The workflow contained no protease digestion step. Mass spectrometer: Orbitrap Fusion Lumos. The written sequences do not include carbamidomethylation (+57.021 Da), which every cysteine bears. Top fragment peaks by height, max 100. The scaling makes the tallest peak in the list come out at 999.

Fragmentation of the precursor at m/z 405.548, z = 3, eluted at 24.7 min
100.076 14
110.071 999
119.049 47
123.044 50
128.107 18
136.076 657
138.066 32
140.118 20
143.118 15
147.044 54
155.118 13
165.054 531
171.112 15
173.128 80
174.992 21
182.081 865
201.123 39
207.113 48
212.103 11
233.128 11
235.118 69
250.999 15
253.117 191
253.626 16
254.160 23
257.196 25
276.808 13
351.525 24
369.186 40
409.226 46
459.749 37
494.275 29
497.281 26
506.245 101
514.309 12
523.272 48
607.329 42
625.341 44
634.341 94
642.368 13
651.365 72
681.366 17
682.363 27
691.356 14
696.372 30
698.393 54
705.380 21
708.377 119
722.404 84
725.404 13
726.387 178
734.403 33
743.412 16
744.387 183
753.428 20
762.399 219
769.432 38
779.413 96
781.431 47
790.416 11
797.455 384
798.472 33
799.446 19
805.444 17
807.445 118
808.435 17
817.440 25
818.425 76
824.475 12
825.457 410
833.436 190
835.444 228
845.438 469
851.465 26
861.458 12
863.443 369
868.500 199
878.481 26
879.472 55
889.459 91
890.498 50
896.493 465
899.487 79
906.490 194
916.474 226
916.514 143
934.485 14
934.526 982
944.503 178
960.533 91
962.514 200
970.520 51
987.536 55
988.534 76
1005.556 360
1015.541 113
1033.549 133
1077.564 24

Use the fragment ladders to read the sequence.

Converting the precursor at m/z 405.548 (3+) to neutral mass gives 1213.622 Da.

y series read C-terminus first; origin at water plus a proton (19.018):
y1 182.081: +163.063 = Y
y2 253.117: +71.036 = A
y? 1077.564: +824.447 = a gap, left open
End of the y ladder to MH+: 137.07 = H

b ladder as read from the N-terminus, with a proton (1.007) as the base:
b2 235.118: +234.111 = a gap consistent with A + Y, or F + S, or H + P
b4 506.245: +271.127 = a gap consistent with D + R
b5 634.341: +128.096 = K
b6 762.399: +128.058 = Q
b7 863.443: +101.044 = T
b8 962.514: +99.071 = V
b9 1033.549: +71.035 = A
Remainder from the last b ion to MH+ minus water: 163.07 = Y

The complement of y 1077.564 lies 97.05 from b 235.118: P

These steps get as far as HP<gap 271.127>KQTVAY, leaving the gaps open.

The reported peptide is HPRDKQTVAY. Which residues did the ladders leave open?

RD accounts for the 271.127 gap (calc. 271.128).
The peptide's calculated mass is 1213.620 Da.

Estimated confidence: confident
Identified fragments: 110.071 immonium H, 136.076 immonium Y, 143.118 internal VA-28, 171.112 internal VA, 173.128 internal TV-28, 182.081 y1, 201.123 internal TV, 235.118 b2, 253.117 y2, 253.626 b4^2+, 254.160 internal PR, 369.186 internal PRD, 497.281 internal PRDK, 506.245 b4, 625.341 internal PRDKQ, 634.341 b5, 726.387 internal PRDKQT, 734.403 a6, 744.387 b6-18, 762.399 b6, 845.438 b7-18, 863.443 b7, 944.503 b8-18, 962.514 b8, 1005.556 a9, 1015.541 b9-18, 1033.549 b9, 1077.564 y9